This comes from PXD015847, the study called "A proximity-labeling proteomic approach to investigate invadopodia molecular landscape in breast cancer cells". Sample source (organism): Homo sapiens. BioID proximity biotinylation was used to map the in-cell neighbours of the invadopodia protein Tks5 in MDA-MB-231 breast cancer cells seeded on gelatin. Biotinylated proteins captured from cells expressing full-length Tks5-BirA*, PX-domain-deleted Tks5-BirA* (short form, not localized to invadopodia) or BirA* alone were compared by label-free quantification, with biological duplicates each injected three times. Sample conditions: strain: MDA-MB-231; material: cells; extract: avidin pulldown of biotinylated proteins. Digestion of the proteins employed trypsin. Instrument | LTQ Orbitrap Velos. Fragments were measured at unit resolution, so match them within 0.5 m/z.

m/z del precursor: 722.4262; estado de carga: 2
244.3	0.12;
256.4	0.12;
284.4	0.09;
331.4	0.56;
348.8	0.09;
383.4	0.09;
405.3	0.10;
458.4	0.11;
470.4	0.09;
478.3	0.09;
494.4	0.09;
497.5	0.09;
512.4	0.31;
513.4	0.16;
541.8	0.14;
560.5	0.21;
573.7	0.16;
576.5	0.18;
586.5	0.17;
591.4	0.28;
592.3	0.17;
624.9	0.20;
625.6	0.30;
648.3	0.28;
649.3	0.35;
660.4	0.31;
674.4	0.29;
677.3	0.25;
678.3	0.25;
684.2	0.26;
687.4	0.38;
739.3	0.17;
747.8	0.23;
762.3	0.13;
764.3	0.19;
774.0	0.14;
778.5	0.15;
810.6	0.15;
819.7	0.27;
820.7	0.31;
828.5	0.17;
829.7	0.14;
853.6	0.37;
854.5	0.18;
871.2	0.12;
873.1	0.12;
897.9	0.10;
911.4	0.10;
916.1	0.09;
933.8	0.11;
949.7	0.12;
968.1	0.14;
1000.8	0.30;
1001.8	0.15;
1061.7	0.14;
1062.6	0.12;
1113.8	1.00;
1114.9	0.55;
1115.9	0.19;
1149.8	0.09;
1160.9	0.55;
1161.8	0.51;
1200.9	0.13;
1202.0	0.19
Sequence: (+57.02)-IIVELVEFISPK, medium
Neutral mass: 1442.838 Da
Fragment annotation: y(2) 244.3 | a(2) 256.4 | b(2) 284.4 | y(3) 331.4 | b(3) 383.4 | b(4)-H2O 494.4 | b(4) 512.4 | y(5) 591.4 | b(5) 625.6 | y(7) 819.7 | b(7) 853.6 | b(7) M+1 854.5 | b(8) 1000.8 | b(8) M+1 1001.8 | y(9) 1061.7 | b(9) 1113.8 | b(9) M+1 1114.9 | y(10) 1160.9 | y(10) M+1 1161.8 | b(10) 1200.9